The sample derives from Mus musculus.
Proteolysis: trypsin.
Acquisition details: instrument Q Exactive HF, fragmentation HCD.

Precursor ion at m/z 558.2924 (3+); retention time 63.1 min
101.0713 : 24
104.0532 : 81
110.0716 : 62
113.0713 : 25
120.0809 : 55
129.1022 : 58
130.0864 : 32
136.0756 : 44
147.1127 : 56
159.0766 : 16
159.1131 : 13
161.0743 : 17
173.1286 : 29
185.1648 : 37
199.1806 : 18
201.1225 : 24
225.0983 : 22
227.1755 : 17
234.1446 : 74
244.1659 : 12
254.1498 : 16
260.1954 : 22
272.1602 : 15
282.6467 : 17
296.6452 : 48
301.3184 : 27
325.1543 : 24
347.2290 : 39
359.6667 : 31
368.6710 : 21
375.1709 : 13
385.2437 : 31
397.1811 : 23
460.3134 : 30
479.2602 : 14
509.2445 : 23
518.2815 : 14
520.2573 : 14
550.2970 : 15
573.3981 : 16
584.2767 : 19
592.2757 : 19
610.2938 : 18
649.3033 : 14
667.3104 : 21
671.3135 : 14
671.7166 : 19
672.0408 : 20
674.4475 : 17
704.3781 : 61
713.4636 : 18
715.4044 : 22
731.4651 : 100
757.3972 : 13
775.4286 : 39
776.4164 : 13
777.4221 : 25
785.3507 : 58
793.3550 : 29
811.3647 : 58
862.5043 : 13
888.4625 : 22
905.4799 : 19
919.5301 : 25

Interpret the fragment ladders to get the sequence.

Precursor m/z 558.2924 at 3+ works out to 1671.855 Da neutral mass.

Series: y; read from: C-terminus; start: water plus a proton (19.018):
y1 147.1127: +128.0949 = K
y2 234.1446: +87.0319 = S
y3 347.2290: +113.0844 = L/I
y4 460.3134: +113.0844 = L/I
y5 573.3981: +113.0847 = L/I
y6 674.4475: +101.0494 = T
y7 731.4651: +57.0176 = G
y8 862.5043: +131.0392 = M
y9 919.5301: +57.0258 = G
From the final y ion to the full peptide (MH+): 753.33 = residues left unassigned

Reading from the N-terminal end, the b series starts at a proton (1.007):
b2 225.0983: +224.0910 = a mass that would fit H + S
b? 509.2445: +284.1462 = a mass that would fit F + H, or Q + R
b? 610.2938: +101.0493 = T
b? 667.3104: +57.0166 = G
b? 811.3647: +144.0543 = a mass that would fit G + S

b 667.3104 plus y 919.5301 differs from the neutral mass plus two protons by 87.03 = S

Result: [224.0910 Da][284.1462 Da]TGSGMGTLLLSK, incomplete where a mass is shown. Mass does not tell L from I, so L stands for either.

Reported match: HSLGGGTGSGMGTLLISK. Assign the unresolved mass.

- HS: calculated 224.091, observed 224.0910
- LGGG: calculated 284.148, observed 284.1462
The whole peptide comes to 1671.861 Da, against 1671.855 measured.

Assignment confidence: 99%
Peaks accounted for:
731.4651 → y7
104.0532 → immonium M
234.1446 → y2
110.0716 → immonium H
811.3647 → b10
129.1022 → y1-H2O
147.1127 → y1
296.6452 → b7-H2O++
347.2290 → y3
130.0864 → y1-NH3
385.2437 → int GTLL
460.3134 → y4
173.1286 → int SL-CO
793.3550 → b10-H2O
919.5301 → y9
201.1225 → int SL
325.1543 → b8-H2O++
397.1811 → b10-H2O++
509.2445 → b6
225.0983 → b2
368.6710 → b9-H2O++
667.3104 → b8
592.2757 → b7-H2O
199.1806 → int LL-CO
713.4636 → y7-H2O
610.2938 → b7
674.4475 → y6
227.1755 → int LL
159.0766 → int GT
573.3981 → y5
254.1498 → int GTL-H2O
272.1602 → int GTL
649.3033 → b8-H2O
862.5043 → y8